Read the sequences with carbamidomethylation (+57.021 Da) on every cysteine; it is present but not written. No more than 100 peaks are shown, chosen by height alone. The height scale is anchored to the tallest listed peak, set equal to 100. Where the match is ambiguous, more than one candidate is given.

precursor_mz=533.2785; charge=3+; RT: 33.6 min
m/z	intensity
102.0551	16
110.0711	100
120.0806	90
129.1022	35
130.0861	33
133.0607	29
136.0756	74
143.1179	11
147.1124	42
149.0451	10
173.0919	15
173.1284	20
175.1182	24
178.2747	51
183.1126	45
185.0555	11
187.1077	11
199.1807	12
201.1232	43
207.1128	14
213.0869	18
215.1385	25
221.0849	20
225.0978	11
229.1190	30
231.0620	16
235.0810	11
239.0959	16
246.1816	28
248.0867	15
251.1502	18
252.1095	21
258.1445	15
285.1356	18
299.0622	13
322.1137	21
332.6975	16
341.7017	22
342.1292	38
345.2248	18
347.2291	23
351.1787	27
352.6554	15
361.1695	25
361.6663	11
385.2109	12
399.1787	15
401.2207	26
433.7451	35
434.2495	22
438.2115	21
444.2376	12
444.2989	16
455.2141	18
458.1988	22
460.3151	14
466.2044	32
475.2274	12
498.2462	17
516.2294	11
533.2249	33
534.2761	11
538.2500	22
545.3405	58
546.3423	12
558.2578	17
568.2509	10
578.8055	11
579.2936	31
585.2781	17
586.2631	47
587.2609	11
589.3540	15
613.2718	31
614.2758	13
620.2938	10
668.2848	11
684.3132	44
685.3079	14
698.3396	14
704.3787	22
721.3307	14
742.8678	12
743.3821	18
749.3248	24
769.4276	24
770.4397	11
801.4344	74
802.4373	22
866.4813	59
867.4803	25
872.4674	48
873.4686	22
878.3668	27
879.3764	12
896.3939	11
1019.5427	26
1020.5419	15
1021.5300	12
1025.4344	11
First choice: LDVNHFAPDELTVK [very high, 99%]
Chemical formula: C72H112N18O23
Calculated mass: 1596.8148 Da
Precursor error: -0.7 ppm
Share of listed intensity explained: 39%
Cleavages seen: 12 of 13
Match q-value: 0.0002
From protein: Heat shock protein beta-1 (HSPB1, P04792)
Residues: 99-112
Protein's organism: Homo sapiens
Termini: one end was not made by the enzyme
Matched peaks: 102.0551 [imm. E] | 110.0711 [imm. H] | 120.0806 [imm. F] | 129.1022 [y1-H2O] | 130.0861 [y1-NH3] | 147.1124 [y1] | 201.1232 [a2] | 229.1190 [b2] | 246.1816 [y2] | 342.1292 [internal-PDE] | 347.2291 [y3] | 351.1787 [internal-VNH] | 399.1787 [internal-NHF] | 401.2207 [y7++] | 455.2141 [internal-PDEL] | 460.3151 [y4] | 466.2044 [internal-DVNH] | 498.2462 [internal-VNHF] | 578.8055 [y10++] | 579.2936 [b5] | 589.3540 [y5] | 704.3787 [y6] | 742.8678 [y13++] | 801.4344 [y7] | 802.4373 [y7 isotope] | 872.4674 [y8] | 873.4686 [y8 isotope] | 1019.5427 [y9] | 1020.5419 [y9 isotope]

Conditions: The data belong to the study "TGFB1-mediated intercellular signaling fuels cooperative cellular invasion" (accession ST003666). Sample: Homo sapiens. Sample conditions: material: conditioned medium; strain: follower subpopulation. Digestion: trypsin. MS instrument: Thermo Orbitrap Fusion Lumos Tribrid | fragmentation: HCD.